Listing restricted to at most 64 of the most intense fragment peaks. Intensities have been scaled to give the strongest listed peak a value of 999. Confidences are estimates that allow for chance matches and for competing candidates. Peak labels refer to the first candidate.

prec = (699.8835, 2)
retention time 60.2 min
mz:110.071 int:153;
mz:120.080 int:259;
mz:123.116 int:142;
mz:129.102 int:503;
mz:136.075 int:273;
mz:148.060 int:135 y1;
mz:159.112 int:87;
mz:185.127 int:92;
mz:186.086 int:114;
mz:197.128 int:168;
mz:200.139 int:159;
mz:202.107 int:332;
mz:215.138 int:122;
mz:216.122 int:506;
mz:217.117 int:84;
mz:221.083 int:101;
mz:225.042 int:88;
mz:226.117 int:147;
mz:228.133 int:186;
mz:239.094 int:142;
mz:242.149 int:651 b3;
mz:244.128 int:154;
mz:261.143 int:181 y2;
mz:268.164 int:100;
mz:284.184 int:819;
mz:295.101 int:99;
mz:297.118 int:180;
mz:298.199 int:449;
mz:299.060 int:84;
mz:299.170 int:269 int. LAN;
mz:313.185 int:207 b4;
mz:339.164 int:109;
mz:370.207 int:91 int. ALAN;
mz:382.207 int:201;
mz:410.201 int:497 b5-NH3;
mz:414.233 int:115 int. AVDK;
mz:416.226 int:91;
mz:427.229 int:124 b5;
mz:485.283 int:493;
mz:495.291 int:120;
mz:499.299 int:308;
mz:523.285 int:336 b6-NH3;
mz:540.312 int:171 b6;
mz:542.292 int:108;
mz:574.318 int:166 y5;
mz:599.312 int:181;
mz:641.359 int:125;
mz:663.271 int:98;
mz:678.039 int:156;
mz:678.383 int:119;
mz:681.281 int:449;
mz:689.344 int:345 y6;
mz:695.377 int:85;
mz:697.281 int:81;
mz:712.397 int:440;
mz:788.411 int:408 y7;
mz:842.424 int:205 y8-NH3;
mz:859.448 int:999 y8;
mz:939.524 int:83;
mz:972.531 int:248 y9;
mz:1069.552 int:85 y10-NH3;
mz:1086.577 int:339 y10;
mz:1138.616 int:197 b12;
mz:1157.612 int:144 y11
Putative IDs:
  GALANIAVDKANLE, 99%
Modified residues: none; Calculated mass: 1397.7514 Da; Precursor error: +0.7 ppm; Intensity explained: 40%; Bonds covered: 9 of 13; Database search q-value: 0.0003; Protein's organism: Homo sapiens; Observed mass: 1397.752 Da; Order not fixed by the main ion series: G1-L3, K10-N12

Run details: Sample origin: Homo sapiens. Recorded for this sample: material: tumor tissue; clinical group: clear cell renal cell carcinoma; extract: HLA class II peptides (Tü39 and L243 immunoprecipitation). The analysis was done without digesting the sample with a protease. The peptide ions were fragmented by HCD; the mass spectrometer was LTQ Orbitrap.